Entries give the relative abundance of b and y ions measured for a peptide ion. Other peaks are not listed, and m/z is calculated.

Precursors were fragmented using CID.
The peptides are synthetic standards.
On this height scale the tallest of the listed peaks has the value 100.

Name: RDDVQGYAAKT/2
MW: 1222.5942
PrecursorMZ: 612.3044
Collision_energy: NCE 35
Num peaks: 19
248.1605 6 y2
272.1353 3 b2
319.1976 3 y3
387.1623 15 b3
390.2347 5 y4
417.6907 6 b7 2+
453.2092 11 b8 2+
486.2307 6 b4
488.7278 2 b9 2+
534.2538 1 y10 2+
553.2980 9 y5
671.3107 7 b6
738.3781 2 y7
834.3741 25 b7
837.4465 10 y8
905.4112 40 b8
952.4734 3 y9
976.4483 100 b9
1104.5432 4 b10

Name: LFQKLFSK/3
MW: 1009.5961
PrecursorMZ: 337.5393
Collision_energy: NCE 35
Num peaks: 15
147.1128 1 y1
234.1448 10 y2
247.6523 5 y4 2+
259.1603 1 b4 2+
261.1598 20 b2
311.6998 3 y5 2+
315.7023 3 b5 2+
375.7291 51 y6 2+
381.2133 10 y3
389.2183 2 b3
432.7525 2 b7 2+
449.2633 100 y7 2+
494.2973 3 y4
517.3133 1 b4
622.3923 2 y5

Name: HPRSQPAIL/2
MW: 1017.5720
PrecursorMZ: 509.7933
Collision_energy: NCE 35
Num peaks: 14
235.1190 2 b2
245.1860 4 y2
352.1854 2 b6 2+
387.7039 42 b7 2+
391.2201 1 b3
413.2758 6 y4
441.2638 4 y8 2+
444.2459 100 b8 2+
478.2521 6 b4
606.3107 6 b5
774.4006 11 b7
784.4676 3 y7
881.5203 9 y8
887.4846 2 b8

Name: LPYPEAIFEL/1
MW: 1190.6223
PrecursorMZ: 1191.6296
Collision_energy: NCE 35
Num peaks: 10
592.3341 1 y5
600.3028 3 b5
671.3399 28 b6
721.3767 7 y6
784.4240 28 b7
818.4294 100 y7
931.4924 22 b8
981.4928 12 y8
1060.5350 65 b9
1078.5455 11 y9

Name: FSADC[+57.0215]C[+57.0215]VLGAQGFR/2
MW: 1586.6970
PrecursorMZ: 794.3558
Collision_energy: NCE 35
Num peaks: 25
322.1874 3 y2
379.2088 16 y3
421.1718 6 b4
507.2674 26 y4
578.3045 18 y5
581.2025 4 b5
584.2735 10 y10 2+
635.3260 100 y6
641.7870 2 y11 2+
677.3055 9 y12 2+
720.8215 3 y13 2+
741.2331 4 b6
748.4100 62 y7
840.3015 10 b7
847.4785 17 y8
953.3856 19 b8
1007.5091 19 y9
1010.4070 5 b9
1081.4441 9 b10
1167.5398 15 y10
1209.5027 9 b11
1266.5242 2 b12
1282.5667 8 y11
1353.6038 3 y12
1413.5925 4 b13

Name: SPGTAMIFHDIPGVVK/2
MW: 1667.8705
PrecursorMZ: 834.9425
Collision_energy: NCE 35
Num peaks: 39
246.1812 5 y2
343.1612 3 b4
345.2496 2 y3
402.2711 5 y4
414.1983 5 b5
432.7505 1 y8 2+
499.3239 83 y5
506.2847 2 y9 2+
529.2422 5 b10 2+
545.2388 9 b6
562.8268 3 y10 2+
585.7842 2 b11 2+
612.4079 47 y6
628.3470 6 y11 2+
634.3106 3 b12 2+
658.3229 17 b7
662.8214 6 b13 2+
663.8655 12 y12 2+
712.3556 22 b14 2+
714.3894 27 y13 2+
727.4349 24 y7
742.9001 94 y14 2+
761.8898 10 b15 2+
791.4265 11 y15 2+
805.3913 15 b8
864.4938 46 y8
942.4502 16 b9
1011.5622 78 y9
1057.4772 45 b10
1124.6462 35 y10
1170.5612 100 b11
1255.6868 25 y11
1267.6140 3 b12
1324.6354 4 b13
1326.7239 12 y12
1423.7039 20 b14
1427.7715 4 y13
1484.7930 4 y14
1522.7722 10 b15

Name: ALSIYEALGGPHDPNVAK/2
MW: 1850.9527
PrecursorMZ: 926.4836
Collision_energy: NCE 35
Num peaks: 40
272.1605 1 b3
317.2183 2 y3
385.2445 1 b4
431.2613 2 y4
496.2514 2 y10 2+
528.3140 91 y5
548.3079 3 b5
552.7935 2 y11 2+
588.3120 3 y12 2+
605.3168 1 b12 2+
643.3409 12 y6
652.8333 2 y13 2+
662.8303 2 b13 2+
677.3505 4 b6
711.3566 3 b14 2+
734.3650 7 y14 2+
748.3876 17 b7
768.3781 3 b15 2+
780.3999 6 y7
790.9070 9 y15 2+
817.9123 5 b16 2+
834.4230 13 y16 2+
853.4308 5 b17 2+
861.4716 10 b8
877.4526 31 y8
890.9650 17 y17 2+
918.4931 22 b9
934.4741 17 y9
975.5146 4 b10
991.4955 96 y10
1072.5674 2 b11
1104.5796 32 y11
1175.6167 24 y12
1209.6262 13 b12
1304.6593 14 y13
1324.6532 100 b13
1467.7227 8 y14
1535.7489 3 b15
1634.8173 14 b16
1705.8544 10 b17

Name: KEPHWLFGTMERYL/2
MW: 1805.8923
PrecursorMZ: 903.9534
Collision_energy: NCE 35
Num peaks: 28
451.2664 5 y3
469.7478 2 b7 2+
492.2565 4 b4
565.2892 1 y9 2+
580.3090 4 y4
614.3026 1 b10 2+
658.3288 3 y10 2+
678.3358 7 b5
711.3494 7 y5
726.8583 25 y11 2+
756.8745 12 b12 2+
775.3846 100 y12 2+
791.4199 11 b6
812.3971 7 y6
838.4061 44 b13 2+
839.9059 31 y13 2+
869.4186 30 y7
938.4883 6 b7
995.5098 2 b8
1016.4870 36 y8
1096.5575 2 b9
1129.5710 37 y9
1227.5979 2 b10
1315.6504 34 y10
1356.6405 5 b11
1452.7092 4 y11
1549.7621 17 y12
1678.8046 1 y13